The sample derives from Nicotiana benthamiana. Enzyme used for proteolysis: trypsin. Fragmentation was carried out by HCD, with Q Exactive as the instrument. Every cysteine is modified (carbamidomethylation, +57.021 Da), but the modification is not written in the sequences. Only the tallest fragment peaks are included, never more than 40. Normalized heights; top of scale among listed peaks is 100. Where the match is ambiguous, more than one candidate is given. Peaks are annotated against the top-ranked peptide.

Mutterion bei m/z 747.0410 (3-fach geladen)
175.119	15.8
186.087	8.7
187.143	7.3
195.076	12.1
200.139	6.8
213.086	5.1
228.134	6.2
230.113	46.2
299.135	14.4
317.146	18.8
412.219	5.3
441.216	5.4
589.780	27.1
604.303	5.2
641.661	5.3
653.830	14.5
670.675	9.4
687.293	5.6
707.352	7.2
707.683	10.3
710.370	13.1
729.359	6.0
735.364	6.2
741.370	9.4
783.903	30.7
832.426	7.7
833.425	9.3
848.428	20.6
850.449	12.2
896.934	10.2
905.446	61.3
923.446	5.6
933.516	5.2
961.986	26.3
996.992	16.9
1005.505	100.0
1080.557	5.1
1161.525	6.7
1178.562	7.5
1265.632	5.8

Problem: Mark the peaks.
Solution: y17++ (1005.505) | y15++ (905.446) | b2 (230.113) | y13++ (783.903) | y10++ (589.780) | y16++ (961.986) | y14++ (848.428) | b3 (317.146) | y17-NH3++ (996.992) | y1 (175.119) | y11++ (653.830) | b3-H2O (299.135) | y12++ (710.370) | y15-NH3++ (896.934) | y17+++ (670.675) | p-NH3+++ (741.370) | y10 (1178.562) | int. IN-CO (200.139) | y10-NH3 (1161.525) | int. IN (228.134) | y7++ (441.216) | y16+++ (641.661) | b4-H2O (412.219) | b2-NH3 (213.086)

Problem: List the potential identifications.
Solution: TQSINEFLKPAEGENYSRR (confident, 99%)